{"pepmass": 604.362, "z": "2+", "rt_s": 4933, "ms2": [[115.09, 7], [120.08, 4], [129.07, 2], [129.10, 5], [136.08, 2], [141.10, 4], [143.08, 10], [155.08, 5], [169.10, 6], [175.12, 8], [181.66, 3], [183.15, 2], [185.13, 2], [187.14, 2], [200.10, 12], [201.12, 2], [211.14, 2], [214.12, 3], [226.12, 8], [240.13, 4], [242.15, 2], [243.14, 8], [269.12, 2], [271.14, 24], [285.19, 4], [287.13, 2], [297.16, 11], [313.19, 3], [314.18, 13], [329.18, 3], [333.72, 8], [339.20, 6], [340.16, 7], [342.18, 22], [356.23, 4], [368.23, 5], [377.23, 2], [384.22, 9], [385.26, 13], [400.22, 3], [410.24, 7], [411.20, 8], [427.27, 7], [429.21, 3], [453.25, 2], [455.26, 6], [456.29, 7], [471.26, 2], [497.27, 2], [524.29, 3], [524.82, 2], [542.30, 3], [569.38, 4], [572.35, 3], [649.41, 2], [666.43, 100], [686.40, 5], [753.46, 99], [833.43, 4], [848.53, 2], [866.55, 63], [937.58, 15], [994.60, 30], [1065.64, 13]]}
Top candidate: AAAGALSPLAPLR (99%)
Share of listed intensity explained: 81%
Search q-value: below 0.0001
Protein match: PPE family protein PPE32 (PPE32, P9WI05)
Stretches of unproven order: P11-L12
Matched peaks: [(175.12, "y1 +R"), (385.26, "y3 +PL"), (456.29, "y4 +A"), (569.38, "y5 +L"), (666.43, "y6 +P"), (333.72, "y6²⁺"), (753.46, "y7 +S"), (377.23, "y7²⁺"), (866.55, "y8 +L"), (937.58, "y9 +A"), (994.60, "y10 +G"), (1065.64, "y11 +A"), (143.08, "b2 +AA"), (214.12, "b3 +A"), (271.14, "b4 +G"), (342.18, "b5 +A"), (455.26, "b6 +L"), (542.30, "b7 +S"), (368.23, "y3-NH3"), (649.41, "y6-NH3"), (848.53, "y8-H2O"), (115.09, "a2"), (243.14, "a4"), (314.18, "a5"), (427.27, "a6"), (129.07, "internal-AG"), (141.10, "internal-AP-CO"), (169.10, "internal-AP"), (183.15, "internal-PL-CO"), (185.13, "internal-AL"), (200.10, "internal-AAG"), (201.12, "internal-LS"), (211.14, "internal-PL"), (242.15, "internal-GAL"), (313.19, "internal-AGAL"), (329.18, "internal-GALS")]

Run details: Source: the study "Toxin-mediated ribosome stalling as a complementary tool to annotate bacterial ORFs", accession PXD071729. Source species: Mycobacterium tuberculosis H37Rv. Peptides were generated by digestion with trypsin. The mass spectrometer used for acquisition was Orbitrap Eclipse.